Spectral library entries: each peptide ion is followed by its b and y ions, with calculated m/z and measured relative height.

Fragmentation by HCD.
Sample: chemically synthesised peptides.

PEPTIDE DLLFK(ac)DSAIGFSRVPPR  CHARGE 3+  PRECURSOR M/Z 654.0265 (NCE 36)
(175.119,90) "y1";
(229.118,470) "b2";
(342.202,130) "b3";
(369.224,210) "y3";
(429.751,20) "y7 2+";
(458.262,40) "y8 2+";
(468.293,50) "y4";
(514.804,50) "y9 2+";
(550.322,70) "y10 2+";
(593.838,809) "y11 2+";
(651.352,839) "y12 2+";
(736.404,899) "y13 2+";
(809.939,999) "y14 2+";
(866.481,330) "y15 2+";
(915.516,40) "y8"

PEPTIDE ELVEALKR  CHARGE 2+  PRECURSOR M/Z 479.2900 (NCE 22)
(175.119,190) "y1";
(243.134,659) "b2";
(244.171,10) "y4 2+";
(303.214,120) "y2";
(308.692,140) "y5 2+";
(342.202,130) "b3";
(358.227,689) "y6 2+";
(414.769,290) "y7 2+";
(416.298,170) "y3";
(471.245,80) "b4";
(487.335,490) "y4";
(542.282,20) "b5";
(616.378,929) "y5";
(655.366,20) "b6";
(715.446,999) "y6";
(828.530,20) "y7"

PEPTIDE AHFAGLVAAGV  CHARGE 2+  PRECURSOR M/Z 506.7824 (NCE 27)
(118.086,310) "y1";
(175.108,999) "y2";
(209.103,40) "b2";
(246.145,370) "y3";
(317.182,170) "y4";
(348.695,210) "b7 2+";
(356.172,60) "b3";
(384.214,609) "b8 2+";
(416.250,40) "y5";
(419.732,230) "b9 2+";
(427.209,50) "b4";
(448.243,100) "b10 2+";
(484.230,40) "b5";
(597.314,430) "b6";
(696.383,719) "b7";
(767.420,939) "b8";
(838.457,549) "b9";
(895.478,320) "b10"

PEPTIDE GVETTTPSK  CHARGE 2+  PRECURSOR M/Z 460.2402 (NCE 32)
(147.113,100) "y1";
(157.097,340) "b2";
(234.145,90) "y2";
(331.198,999) "y3";
(432.245,140) "y4";
(533.293,180) "y5";
(634.341,280) "y6";
(763.383,639) "y7"

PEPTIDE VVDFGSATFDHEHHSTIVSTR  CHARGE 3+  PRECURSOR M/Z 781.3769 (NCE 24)
(175.119,83) "y1";
(199.144,250) "b2";
(314.171,208) "b3";
(652.329,83) "y11 2+";
(783.376,83) "y13 2+";
(790.350,42) "b14 2+";
(833.900,125) "y14 2+";
(869.419,208) "y15 2+";
(912.935,208) "y16 2+";
(941.446,583) "y17 2+";
(1014.980,250) "y18 2+";
(1039.473,42) "b10";
(1072.493,999) "y19 2+";
(1122.027,42) "y20 2+"

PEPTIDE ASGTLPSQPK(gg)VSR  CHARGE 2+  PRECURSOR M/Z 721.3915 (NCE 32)
(159.076,30) "b2";
(262.151,20) "y2";
(317.146,90) "b4";
(430.230,30) "b5";
(506.780,180) "y8 2+";
(563.322,30) "y9 2+";
(700.410,200) "y5";
(828.469,30) "y6";
(915.501,90) "y7";
(1012.553,999) "y8";
(1125.637,60) "y9";
(1226.685,10) "y10";
(1283.707,10) "y11"

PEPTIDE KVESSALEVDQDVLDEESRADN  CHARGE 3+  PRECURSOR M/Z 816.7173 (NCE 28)
(133.061,320) "y1";
(228.171,40) "b2";
(248.088,60) "y2";
(319.125,50) "y3";
(357.213,130) "b3";
(422.724,60) "b8 2+";
(444.245,50) "b4";
(472.258,70) "b9 2+";
(475.226,180) "y4";
(524.731,50) "y9 2+";
(529.772,60) "b10 2+";
(531.277,50) "b5";
(562.258,370) "y5";
(593.801,40) "b11 2+";
(602.314,260) "b6";
(651.315,290) "b12 2+";
(691.301,300) "y6";
(700.849,100) "b13 2+";
(715.398,460) "b7";
(820.343,350) "y7";
(844.441,749) "b8";
(935.370,999) "y8";
(943.509,569) "b9";
(1048.454,759) "y9";
(1058.536,240) "b10";
(1065.513,140) "b19 2+";
(1101.032,60) "b20 2+";
(1147.523,140) "y10";
(1158.546,240) "b21 2+";
(1186.595,70) "b11";
(1262.550,60) "y11";
(1301.622,250) "b12";
(1400.690,60) "b13"

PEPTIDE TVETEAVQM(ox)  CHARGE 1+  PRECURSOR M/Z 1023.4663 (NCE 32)
(166.053,172) "y1";
(201.123,413) "b2";
(294.112,999) "y2";
(330.166,368) "b3";
(393.180,299) "y3";
(560.256,230) "b5";
(631.293,436) "b6"

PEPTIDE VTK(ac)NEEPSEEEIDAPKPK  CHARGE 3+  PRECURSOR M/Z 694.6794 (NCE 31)
(147.113,50) "y1";
(201.123,190) "b2";
(235.160,20) "y4 2+";
(244.166,430) "y2";
(270.679,120) "y5 2+";
(328.192,20) "y6 2+";
(371.229,50) "b3";
(372.182,30) "b6 2+";
(372.261,70) "y3";
(384.734,110) "y7 2+";
(449.256,20) "y8 2+";
(464.225,10) "b8 2+";
(469.313,529) "y4";
(485.272,90) "b4";
(513.777,50) "y9 2+";
(540.350,639) "y5";
(578.298,20) "y10 2+";
(614.314,210) "b5";
(621.814,20) "y11 2+";
(655.377,999) "y6";
(657.788,20) "b11 2+";
(670.341,749) "y12 2+";
(734.862,120) "y13 2+";
(743.357,420) "b6";
(768.461,569) "y7";
(799.383,80) "y14 2+";
(856.405,360) "y15 2+";
(897.504,410) "y8";
(927.442,50) "b8";
(941.457,260) "y16 2+";
(991.981,100) "y17 2+";
(1026.547,370) "y9";
(1056.484,80) "b9";
(1155.589,140) "y10";
(1185.527,50) "b10";
(1242.621,150) "y11";
(1314.570,60) "b11";
(1339.674,579) "y12";
(1468.717,60) "y13";
(1597.759,20) "y14"

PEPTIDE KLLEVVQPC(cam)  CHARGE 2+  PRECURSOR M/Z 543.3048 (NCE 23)
(179.048,50) "y1";
(242.186,90) "b2";
(276.101,999) "y2";
(355.270,20) "b3";
(404.160,40) "y3";
(484.313,30) "b4";
(503.228,10) "y4";
(583.381,60) "b5";
(602.297,10) "y5";
(682.450,130) "b6";
(810.508,619) "b7"

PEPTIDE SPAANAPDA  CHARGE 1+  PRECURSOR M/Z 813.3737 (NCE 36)
(185.092,470) "b2";
(205.082,70) "y2";
(256.129,869) "b3";
(302.135,999) "y3";
(327.166,380) "b4";
(373.172,170) "y4";
(441.209,390) "b5";
(512.246,360) "b6"

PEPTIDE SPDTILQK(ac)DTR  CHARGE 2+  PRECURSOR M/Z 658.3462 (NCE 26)
(175.119,30) "y1";
(185.092,90) "b2";
(276.167,290) "y2";
(300.119,160) "b3";
(391.194,90) "y3";
(401.167,240) "b4";
(401.725,10) "y6 2+";
(514.251,240) "b5";
(561.299,210) "y4";
(566.304,20) "y9 2+";
(614.830,260) "y10 2+";
(627.335,130) "b6";
(689.358,500) "y5";
(755.393,50) "b7";
(802.442,999) "y6";
(915.526,290) "y7";
(925.499,40) "b8";
(1016.573,230) "y8";
(1040.526,80) "b9";
(1131.600,210) "y9";
(1141.573,10) "b10"